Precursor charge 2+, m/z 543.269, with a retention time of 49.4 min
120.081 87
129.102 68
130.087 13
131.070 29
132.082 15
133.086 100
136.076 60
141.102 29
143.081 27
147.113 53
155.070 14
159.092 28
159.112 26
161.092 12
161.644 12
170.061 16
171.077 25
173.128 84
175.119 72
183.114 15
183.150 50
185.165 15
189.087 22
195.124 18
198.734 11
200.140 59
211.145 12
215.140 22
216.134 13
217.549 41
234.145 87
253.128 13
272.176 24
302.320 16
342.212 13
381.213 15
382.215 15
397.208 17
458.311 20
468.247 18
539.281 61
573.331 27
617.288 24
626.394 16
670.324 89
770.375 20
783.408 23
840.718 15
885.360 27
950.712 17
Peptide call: STNIMASFSK - 0.99
Molecular formula: C46H76N12O16S
Backbone bonds with an ion: 8 of 9
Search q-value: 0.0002
Protein match: Potassium-transporting ATPase alpha chain 2 (Atp12a, Q9Z1W8)
Position in protein: 165-174
Organism: Mus musculus
Order not fixed by the main ion series: S1-T2
Ion assignments:
mz,ion
120.081,Imm-F
129.102,y1-H2O
130.087,y1-NH3
147.113,y1
161.092,a2
171.077,b2-H2O
189.087,b2
216.134,y2-H2O
234.145,y2
381.213,y3
468.247,y4
539.281,y5
670.324,y6
783.408,y7

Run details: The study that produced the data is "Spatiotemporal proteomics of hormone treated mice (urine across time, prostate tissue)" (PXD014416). Species sampled: Mus musculus. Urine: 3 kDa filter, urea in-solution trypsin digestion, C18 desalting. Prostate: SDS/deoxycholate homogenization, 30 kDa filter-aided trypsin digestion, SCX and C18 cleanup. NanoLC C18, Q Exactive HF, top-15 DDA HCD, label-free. Sample details: material: prostate; treatment: untreated; time: 8 weeks. Cleaved with trypsin. The spectra were recorded with HCD fragmentation.